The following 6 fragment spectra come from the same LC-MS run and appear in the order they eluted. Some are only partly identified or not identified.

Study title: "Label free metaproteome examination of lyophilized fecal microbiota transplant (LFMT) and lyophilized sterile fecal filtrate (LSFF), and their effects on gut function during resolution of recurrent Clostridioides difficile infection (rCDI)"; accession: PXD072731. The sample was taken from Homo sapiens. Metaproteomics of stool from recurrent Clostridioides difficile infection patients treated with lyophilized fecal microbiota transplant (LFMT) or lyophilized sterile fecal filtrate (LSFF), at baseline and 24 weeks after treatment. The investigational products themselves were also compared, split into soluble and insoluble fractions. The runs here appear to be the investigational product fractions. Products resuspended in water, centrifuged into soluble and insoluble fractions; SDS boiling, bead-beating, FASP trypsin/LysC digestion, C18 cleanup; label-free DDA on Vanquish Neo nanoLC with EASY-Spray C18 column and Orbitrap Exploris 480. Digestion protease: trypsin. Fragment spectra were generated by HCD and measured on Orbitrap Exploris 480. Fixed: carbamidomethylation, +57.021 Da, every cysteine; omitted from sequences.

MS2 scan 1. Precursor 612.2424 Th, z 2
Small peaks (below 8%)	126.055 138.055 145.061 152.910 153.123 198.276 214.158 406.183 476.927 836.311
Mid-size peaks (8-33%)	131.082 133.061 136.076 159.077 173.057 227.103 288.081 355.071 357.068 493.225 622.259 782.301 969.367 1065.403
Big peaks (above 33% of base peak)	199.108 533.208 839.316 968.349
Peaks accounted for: 406.18 = y3 +ACR, 493.23 = y4 +S, 622.26 = y5 +E, 782.30 = y6 +C, 839.32 = y7 +G, 968.35 = y8 +E, 1065.40 = y9 +P, 533.21 = y9 2+, 159.08 = b2 +SA, 131.08 = a2, 199.11 = internal PE-CO, 227.10 = internal PE
Rank 1: SAPEGCESACR (confident)
PTMs: only the fixed ones
Molecular formula: C45H74N16O20S2
Observed mass: 1222.470 Da
Residues whose order the peaks leave open: S1-A2, A9-R11

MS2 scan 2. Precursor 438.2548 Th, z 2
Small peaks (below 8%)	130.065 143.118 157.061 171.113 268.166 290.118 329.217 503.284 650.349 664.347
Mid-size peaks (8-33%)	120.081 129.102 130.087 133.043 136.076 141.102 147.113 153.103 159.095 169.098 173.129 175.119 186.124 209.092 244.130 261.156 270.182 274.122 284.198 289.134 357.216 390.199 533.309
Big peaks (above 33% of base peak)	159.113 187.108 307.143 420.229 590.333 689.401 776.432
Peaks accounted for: 147.11 = y1 +K, 307.14 = y2 +C, 420.23 = y3 +I, 533.31 = y4 +L, 590.33 = y5 +G, 689.40 = y6 +V, 776.43 = y7 +S, 187.11 = b2 +VS, 129.10 = y1-H2O, 130.09 = y1-NH3, 289.13 = y2-H2O, 290.12 = y2-NH3, 169.10 = b2-H2O, 268.17 = b3-H2O, 159.11 = a2, 143.12 = internal GL-CO, 171.11 = internal GL, 244.13 = internal SVG, 270.18 = internal VGL, 274.12 = internal IC, 284.20 = internal GLI, 357.22 = internal SVGL, 133.04 = imm C(cam)
Rank 1: VSVGLICK (confident)
PTMs: only the fixed ones
Molecular formula: C38H70N10O11S
Observed mass: 874.495 Da
Residues whose order the peaks leave open: none

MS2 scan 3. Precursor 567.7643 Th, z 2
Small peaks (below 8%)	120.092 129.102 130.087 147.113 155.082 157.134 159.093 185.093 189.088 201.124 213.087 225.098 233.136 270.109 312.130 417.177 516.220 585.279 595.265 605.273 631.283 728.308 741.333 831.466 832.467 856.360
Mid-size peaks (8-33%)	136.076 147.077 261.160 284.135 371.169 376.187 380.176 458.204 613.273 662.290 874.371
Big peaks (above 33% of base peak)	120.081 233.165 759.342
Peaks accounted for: 147.08 = y1 +Q, 284.14 = y2 +H, 371.17 = y3 +S, 458.20 = y4 +S, 605.27 = y5 +F, 662.29 = y6 +G, 759.34 = y7 +P, 380.18 = y7 2+, 874.37 = y8 +D, 261.16 = b2 +FL, 376.19 = b3 +D, 741.33 = y7-H2O, 856.36 = y8-H2O, 233.17 = a2, 155.08 = internal PG, 185.09 = internal DP-CO, 213.09 = internal DP, 225.10 = internal SH, 270.11 = internal DPG, 312.13 = internal SSH, 417.18 = internal DPGF, 613.27 = internal PGFSSH, 120.08 = imm F
Rank 1: FLDPGFSSHQ (confident)
PTMs: none
Molecular formula: C52H71N13O16
Observed mass: 1133.514 Da
Residues whose order the peaks leave open: F1-L2

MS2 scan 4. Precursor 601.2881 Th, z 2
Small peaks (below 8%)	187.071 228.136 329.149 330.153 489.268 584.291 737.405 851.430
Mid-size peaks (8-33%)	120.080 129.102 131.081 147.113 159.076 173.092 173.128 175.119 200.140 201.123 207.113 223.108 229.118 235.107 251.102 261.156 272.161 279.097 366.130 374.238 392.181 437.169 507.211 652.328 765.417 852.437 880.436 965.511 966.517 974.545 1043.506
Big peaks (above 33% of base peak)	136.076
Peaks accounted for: 147.11 = y1 +K, 261.16 = y2 +N, 374.24 = y3 +L, 489.27 = y4 +D, 652.33 = y5 +Y, 765.42 = y6 +I, 880.44 = y7 +D, 1043.51 = y8 +Y, 159.08 = b2 +AS, 437.17 = b4 +YD, 129.10 = y1-H2O, 131.08 = a2, 200.14 = internal LN-CO, 201.12 = internal DI-CO, 223.11 = internal SY-CO, 228.14 = internal LN, 229.12 = internal DI, 251.10 = internal SY, 279.10 = internal YD, 366.13 = internal SYD, 392.18 = internal YDI, 507.21 = internal DIYD, 136.08 = imm Y
Rank 1: ASYDIYDLNK (confident)
PTMs: none
Molecular formula: C54H80N12O19
Observed mass: 1200.562 Da
Residues whose order the peaks leave open: A1-S2

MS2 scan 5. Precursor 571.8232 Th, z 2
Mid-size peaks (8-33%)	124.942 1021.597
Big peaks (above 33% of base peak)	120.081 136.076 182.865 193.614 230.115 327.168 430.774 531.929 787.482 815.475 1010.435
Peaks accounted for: no ion series assigned
Rank 1: unassigned
Observed mass: 1141.632 Da

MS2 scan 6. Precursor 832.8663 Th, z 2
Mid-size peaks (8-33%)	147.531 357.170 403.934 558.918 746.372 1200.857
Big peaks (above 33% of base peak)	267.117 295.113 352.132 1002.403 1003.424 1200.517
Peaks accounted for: 1002.40 = y8, 1200.52 = y10 +PT, 295.11 = b2 +YM, 352.13 = b3 +G, 267.12 = a2
Rank 1: YMGLPTPEDNLDHY (fairly confident)
PTMs: none
Molecular formula: C74H105N17O25S
Observed mass: 1663.718 Da
Residues whose order the peaks leave open: Y1-M2, P5-T6, P7-Y14